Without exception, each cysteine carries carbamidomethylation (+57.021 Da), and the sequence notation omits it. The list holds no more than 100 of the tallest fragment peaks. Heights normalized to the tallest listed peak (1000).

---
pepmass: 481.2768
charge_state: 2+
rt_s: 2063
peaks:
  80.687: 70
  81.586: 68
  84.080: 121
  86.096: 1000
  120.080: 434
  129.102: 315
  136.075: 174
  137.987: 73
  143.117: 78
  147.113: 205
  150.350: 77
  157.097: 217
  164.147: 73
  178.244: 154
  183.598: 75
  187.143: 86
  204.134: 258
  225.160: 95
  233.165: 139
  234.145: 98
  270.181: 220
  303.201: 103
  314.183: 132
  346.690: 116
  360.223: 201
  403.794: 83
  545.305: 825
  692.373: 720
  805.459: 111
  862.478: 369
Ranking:
1) VGLTCKVGK 99%
Modified residues: only the fixed ones; Calculated mass: 960.5426 Da; Intensity explained: 56%; Bonds covered: 6 of 8; Measured neutral mass: 960.539 Da; Order taken from the database: T4-K6
Matched peaks:
m/z 84.080: imm. K-NH3
m/z 86.096: imm. L/I
m/z 129.102: a2
m/z 147.113: y1
m/z 157.097: b2
m/z 204.134: y2
m/z 270.181: b3
m/z 303.201: y3
m/z 346.690: y6 2+
m/z 692.373: y6
m/z 805.459: y7
m/z 862.478: y8

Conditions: Species of origin: Prevotella intermedia ATCC 25611 = DSM 20706. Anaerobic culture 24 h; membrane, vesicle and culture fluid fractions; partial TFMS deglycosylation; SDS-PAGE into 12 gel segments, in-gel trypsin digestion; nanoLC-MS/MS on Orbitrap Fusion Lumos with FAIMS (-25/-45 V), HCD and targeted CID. The sample: strain: ATCC 25611; medium: brain-heart infusion and tryptic soy broth with hemin, vitamin K and cysteine; time: 24 h growth. Enzyme: trypsin. Mass spectrometer used: Orbitrap Fusion Lumos.